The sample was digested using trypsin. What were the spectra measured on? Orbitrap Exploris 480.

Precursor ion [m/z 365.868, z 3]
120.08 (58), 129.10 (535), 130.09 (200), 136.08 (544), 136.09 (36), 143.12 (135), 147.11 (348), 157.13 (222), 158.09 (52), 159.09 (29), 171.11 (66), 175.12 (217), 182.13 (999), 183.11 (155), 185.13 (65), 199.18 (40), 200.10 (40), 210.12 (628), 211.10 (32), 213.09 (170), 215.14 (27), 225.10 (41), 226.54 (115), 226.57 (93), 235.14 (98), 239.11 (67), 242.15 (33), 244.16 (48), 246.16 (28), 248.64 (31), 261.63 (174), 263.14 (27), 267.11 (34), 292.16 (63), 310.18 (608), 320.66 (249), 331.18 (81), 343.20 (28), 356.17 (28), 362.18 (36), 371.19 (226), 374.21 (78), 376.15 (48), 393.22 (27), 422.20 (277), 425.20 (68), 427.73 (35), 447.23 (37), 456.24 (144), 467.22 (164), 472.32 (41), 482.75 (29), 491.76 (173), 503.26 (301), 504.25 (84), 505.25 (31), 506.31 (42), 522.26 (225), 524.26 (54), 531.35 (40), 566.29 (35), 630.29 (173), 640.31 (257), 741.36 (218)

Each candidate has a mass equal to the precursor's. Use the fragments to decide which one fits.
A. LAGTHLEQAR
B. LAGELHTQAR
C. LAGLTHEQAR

Best fit: C

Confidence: near certain
Interpreted peaks: 157.13 a2, 158.09 y1-NH3, 175.12 y1, 185.13 b2, 242.15 b3, 246.16 y2, 320.66 y5(2+), 343.20 internal-AGLT, 362.18 y6-H2O(2+), 371.19 y6(2+), 374.21 y3, 427.73 y7(2+), 447.23 y8-H2O(2+), 456.24 y8(2+), 482.75 y9-H2O(2+), 491.76 y9(2+), 503.26 y4, 640.31 y5, 741.36 y6